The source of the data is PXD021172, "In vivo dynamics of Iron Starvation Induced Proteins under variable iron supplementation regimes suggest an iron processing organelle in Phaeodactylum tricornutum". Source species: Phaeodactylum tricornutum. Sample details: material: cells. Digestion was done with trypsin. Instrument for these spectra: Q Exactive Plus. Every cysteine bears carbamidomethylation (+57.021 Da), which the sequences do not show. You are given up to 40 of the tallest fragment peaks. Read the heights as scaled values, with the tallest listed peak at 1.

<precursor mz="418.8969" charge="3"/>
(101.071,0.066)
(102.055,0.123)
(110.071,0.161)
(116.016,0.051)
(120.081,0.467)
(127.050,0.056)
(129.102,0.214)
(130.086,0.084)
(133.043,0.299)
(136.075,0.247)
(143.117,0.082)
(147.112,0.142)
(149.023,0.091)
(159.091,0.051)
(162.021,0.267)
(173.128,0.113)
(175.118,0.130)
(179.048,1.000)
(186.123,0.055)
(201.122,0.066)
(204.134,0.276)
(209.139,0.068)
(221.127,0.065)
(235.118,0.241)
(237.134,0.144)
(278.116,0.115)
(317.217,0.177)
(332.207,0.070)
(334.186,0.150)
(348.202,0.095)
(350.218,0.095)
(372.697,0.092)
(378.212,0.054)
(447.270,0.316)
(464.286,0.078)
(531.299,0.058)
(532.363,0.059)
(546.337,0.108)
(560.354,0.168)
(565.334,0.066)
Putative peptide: M(+15.99)KLTAETFLGK
Probability: 0.99
Modified residues: oxidation on M1
Calculated mass: 1253.6690 Da
Precursor mass error: -0.1 ppm
Intensity explained: 27%
From protein: BiP (Q41074)
Position in protein: 155-165
Organism: Phaeodactylum tricornutum
Neutral mass: 1253.669 Da
Stretches of unproven order: M1-E6
Interpreted peaks: imm(E) = 102.055; imm(F) = 120.081; y1-H2O = 129.102; y1-NH3 = 130.086; y1 = 147.112; y2-H2O = 186.123; y2 = 204.134; y3 = 317.217; y4 = 464.286; y5 = 565.334